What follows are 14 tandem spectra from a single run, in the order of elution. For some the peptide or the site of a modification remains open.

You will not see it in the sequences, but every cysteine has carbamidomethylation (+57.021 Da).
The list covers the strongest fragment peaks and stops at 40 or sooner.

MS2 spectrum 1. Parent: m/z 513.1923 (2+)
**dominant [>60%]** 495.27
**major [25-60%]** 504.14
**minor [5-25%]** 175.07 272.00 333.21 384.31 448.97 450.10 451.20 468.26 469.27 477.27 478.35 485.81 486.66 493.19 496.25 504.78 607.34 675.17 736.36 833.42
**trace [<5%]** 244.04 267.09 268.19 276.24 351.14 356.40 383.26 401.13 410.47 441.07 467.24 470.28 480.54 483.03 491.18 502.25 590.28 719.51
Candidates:
#1 ECENCGTR (confident)
Modifications: only the fixed ones | Precursor mass error: -0.2 ppm | Taxon: Staphylococcus aureus | Order taken from the database: E1-C2
Annotation: 175.07 y1, 272.00 b2-H2O, 276.24 y2, 333.21 y3, 401.13 b3-H2O, 493.19 y4, 504.14 p-H2O++, 590.28 y5-NH3, 607.34 y5, 675.17 b5-H2O, 736.36 y6, 833.42 b7-H2O

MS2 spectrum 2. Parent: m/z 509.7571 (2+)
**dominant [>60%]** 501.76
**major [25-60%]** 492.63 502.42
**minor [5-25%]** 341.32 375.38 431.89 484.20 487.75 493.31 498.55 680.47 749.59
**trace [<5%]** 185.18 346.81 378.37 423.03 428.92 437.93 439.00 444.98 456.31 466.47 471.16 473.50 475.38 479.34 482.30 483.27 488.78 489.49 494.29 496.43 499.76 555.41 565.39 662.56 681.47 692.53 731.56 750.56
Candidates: unidentified

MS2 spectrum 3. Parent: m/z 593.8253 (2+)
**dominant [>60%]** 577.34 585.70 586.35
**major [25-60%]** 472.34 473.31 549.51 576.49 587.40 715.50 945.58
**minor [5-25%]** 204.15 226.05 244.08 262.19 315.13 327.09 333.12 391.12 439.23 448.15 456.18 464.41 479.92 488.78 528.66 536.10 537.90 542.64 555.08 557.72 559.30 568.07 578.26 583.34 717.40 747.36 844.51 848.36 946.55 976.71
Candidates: no peptide assigned

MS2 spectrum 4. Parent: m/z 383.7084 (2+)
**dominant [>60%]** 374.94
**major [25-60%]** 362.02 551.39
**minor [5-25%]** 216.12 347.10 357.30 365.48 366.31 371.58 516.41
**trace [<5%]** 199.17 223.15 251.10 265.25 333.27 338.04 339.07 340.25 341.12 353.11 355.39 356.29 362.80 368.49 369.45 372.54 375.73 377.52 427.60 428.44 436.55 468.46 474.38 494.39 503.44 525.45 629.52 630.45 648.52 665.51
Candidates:
#1 TNGFSLK (possible)
Annotation: 199.17 b2-NH3, 216.12 b2, 374.94 p-H2O++, 494.39 y4, 551.39 y5, 665.51 y6

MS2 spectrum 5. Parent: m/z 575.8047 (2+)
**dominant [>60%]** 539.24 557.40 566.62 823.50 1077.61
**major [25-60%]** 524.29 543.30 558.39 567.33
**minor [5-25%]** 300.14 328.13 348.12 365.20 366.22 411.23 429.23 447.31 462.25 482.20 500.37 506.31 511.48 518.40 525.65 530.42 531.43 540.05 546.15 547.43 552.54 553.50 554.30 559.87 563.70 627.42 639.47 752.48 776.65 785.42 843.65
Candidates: no confident match

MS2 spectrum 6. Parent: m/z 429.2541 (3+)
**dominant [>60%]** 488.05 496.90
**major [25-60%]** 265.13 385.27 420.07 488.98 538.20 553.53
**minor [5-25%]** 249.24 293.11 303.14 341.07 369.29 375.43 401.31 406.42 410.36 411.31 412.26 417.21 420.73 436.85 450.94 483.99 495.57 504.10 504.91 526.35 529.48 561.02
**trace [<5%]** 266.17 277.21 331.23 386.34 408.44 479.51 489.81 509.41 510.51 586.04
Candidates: unidentified

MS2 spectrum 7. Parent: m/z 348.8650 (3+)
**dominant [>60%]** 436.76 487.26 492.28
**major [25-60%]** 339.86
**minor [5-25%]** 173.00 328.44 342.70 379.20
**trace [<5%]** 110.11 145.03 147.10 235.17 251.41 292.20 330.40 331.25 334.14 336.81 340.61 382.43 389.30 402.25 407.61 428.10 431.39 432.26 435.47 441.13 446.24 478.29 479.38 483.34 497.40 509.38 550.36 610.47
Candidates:
#1 ENGAKTVGIR (unlikely)
Annotation: 328.44 y6-H2O++, 379.20 b8++

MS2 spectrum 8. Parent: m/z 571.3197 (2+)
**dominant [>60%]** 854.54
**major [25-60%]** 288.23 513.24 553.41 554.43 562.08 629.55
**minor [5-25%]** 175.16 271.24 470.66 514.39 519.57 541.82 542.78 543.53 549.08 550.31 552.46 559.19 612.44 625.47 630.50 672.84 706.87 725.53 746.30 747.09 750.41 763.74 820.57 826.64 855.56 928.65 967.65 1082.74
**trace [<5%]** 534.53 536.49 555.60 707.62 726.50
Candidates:
#1 NVGAGILDNLR (possible)
Annotation: 175.16 y1, 288.23 y2, 562.08 p-H2O++, 612.44 y5-H2O, 625.47 b7, 725.53 y6-H2O, 854.54 b9, 855.56 b9 13C, 928.65 y9, 967.65 b10

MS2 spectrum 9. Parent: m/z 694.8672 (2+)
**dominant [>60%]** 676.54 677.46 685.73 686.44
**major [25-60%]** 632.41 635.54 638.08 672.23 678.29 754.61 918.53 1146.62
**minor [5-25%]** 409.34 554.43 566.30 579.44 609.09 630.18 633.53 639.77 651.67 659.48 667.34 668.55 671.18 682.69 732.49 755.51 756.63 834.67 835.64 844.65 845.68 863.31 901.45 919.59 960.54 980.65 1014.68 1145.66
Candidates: unknown

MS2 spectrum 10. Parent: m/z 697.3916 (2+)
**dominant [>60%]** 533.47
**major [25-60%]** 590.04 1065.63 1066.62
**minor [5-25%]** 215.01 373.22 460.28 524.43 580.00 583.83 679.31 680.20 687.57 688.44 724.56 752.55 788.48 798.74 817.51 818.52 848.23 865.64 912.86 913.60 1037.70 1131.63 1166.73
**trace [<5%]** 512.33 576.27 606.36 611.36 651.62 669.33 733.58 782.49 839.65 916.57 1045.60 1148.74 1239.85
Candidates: no confident match

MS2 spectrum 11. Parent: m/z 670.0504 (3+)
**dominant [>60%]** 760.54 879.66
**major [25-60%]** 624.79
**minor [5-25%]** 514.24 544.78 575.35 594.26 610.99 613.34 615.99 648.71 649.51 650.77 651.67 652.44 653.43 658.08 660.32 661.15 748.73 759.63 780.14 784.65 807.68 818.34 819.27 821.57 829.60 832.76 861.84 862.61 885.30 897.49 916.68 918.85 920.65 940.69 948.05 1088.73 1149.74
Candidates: no peptide assigned

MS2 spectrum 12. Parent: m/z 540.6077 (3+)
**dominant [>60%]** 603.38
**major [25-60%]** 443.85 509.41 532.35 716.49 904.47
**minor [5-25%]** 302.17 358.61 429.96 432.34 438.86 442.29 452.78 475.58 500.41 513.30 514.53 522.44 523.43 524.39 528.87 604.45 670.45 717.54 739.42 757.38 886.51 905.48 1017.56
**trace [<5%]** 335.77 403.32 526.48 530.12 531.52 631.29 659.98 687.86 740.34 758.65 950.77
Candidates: not identified

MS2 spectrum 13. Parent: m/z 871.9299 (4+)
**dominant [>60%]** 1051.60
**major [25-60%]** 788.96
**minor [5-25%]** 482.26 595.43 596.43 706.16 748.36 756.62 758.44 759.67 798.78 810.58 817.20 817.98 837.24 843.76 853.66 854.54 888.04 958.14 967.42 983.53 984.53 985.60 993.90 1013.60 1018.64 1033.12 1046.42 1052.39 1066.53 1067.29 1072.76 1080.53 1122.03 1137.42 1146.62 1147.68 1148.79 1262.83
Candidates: no reliable match

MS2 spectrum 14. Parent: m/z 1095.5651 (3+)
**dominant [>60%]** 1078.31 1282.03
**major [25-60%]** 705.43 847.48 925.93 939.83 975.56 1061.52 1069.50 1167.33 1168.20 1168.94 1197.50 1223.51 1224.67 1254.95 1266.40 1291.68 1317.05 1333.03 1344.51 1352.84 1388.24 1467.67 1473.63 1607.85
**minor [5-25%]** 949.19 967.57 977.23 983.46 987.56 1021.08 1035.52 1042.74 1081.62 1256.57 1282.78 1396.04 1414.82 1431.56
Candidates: none found

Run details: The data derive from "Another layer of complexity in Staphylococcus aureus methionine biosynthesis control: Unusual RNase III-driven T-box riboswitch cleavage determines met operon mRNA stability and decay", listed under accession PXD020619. This sample is of Staphylococcus aureus subsp. aureus str. Newman origin. The digest was prepared with trypsin. Method used for fragmentation: CID. Fragment tolerance: 0.5 m/z.